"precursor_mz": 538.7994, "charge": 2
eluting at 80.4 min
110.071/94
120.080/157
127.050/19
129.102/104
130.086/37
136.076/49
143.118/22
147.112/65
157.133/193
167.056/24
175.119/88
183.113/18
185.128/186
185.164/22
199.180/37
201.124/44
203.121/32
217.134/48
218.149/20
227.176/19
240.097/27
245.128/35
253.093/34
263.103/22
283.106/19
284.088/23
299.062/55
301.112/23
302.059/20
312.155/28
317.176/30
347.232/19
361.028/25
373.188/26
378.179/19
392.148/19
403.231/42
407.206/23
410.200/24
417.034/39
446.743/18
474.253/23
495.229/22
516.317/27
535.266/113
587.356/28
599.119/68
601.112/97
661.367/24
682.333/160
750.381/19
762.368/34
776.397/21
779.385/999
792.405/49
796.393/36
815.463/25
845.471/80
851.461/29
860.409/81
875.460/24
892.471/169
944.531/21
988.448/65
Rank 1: AILPFQTMR
Assignment confidence: firm, 99%
PTMs: none | Precursor error: -0.5 ppm | Share of listed intensity explained: 56% | Bonds covered: 6 of 8 | Source protein: Uncharacterized protein (g.28463, A0A1B6EMM3) | Protein positions: 60-68 | Measured neutral mass: 1075.584 Da | Order taken from the database: A1-I2, T7-M8
Peak annotations: 779.385 y6; 157.133 a2; 185.128 b2; 892.471 y7; 682.333 y5; 120.080 imm F; 535.266 y4; 175.119 y1; 217.134 internal PF-28; 199.180 internal IL-28; 245.128 internal PF; 373.188 internal PFQ; 407.206 y3; 227.176 internal IL; 446.743 y7^2

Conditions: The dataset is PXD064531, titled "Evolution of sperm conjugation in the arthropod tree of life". The sample: organism: Cuerna striata; material: spermatostyles (pooled from several males); extract: SDS-PAGE gel slice, in-gel tryptic digest; fraction: gel slice 2. Digested with trypsin. MS instrument: Orbitrap Fusion Lumos.